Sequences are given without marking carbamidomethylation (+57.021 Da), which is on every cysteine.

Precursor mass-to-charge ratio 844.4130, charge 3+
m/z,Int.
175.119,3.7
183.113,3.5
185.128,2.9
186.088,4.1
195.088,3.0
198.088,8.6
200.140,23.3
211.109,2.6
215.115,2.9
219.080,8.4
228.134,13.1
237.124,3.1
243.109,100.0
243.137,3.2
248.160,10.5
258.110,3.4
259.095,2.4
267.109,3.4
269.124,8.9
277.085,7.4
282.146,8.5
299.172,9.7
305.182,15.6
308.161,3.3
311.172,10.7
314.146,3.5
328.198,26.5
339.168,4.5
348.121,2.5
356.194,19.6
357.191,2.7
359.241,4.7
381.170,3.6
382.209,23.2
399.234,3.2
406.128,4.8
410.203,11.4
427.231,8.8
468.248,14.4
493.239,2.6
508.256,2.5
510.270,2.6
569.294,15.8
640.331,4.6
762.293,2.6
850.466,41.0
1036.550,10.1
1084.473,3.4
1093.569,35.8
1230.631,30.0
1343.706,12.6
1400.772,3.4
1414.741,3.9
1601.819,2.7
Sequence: GANLAM[Oxidation]EEVDAAIHGWPLATYGTK (confidence 99%)
Elemental formula: C112H171N29O36S
Mass error: +0.4 ppm
Explained intensity: 81%
Precursor neutral mass: 2530.217 Da
Order not shown by the fragments: G1-N3, M6-A11, P17-L18, T23-K24
Assigned peaks:
m/z 185.128: int LA
m/z 186.088: int AN
m/z 195.088: int HG
m/z 200.140: int NL-CO
m/z 215.115: a3
m/z 219.080: int AM[Oxidation]
m/z 228.134: int NL
m/z 243.109: b3
m/z 248.160: y2
m/z 258.110: int DAA
m/z 259.095: int EE
m/z 277.085: int M[Oxidation]E
m/z 299.172: int ANL
m/z 305.182: y3
m/z 328.198: a4
m/z 339.168: b4-NH3
m/z 348.121: int AM[Oxidation]E
m/z 356.194: b4
m/z 381.170: int HGW
m/z 399.234: a5
m/z 406.128: int M[Oxidation]EE
m/z 410.203: b5-NH3
m/z 427.231: b5
m/z 468.248: y4
m/z 510.270: y9-NH3^2
m/z 569.294: y5
m/z 640.331: y6
m/z 850.466: y8
m/z 1036.550: y9
m/z 1093.569: y10
m/z 1230.631: y11
m/z 1343.706: y12
m/z 1414.741: y13

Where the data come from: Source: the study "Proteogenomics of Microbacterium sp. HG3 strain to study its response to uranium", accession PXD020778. The analysed material came from Microbacterium sp. Experimental condition: strain: HG3. Protease for the digest: trypsin. Measurements were performed with Q Exactive HF as the instrument.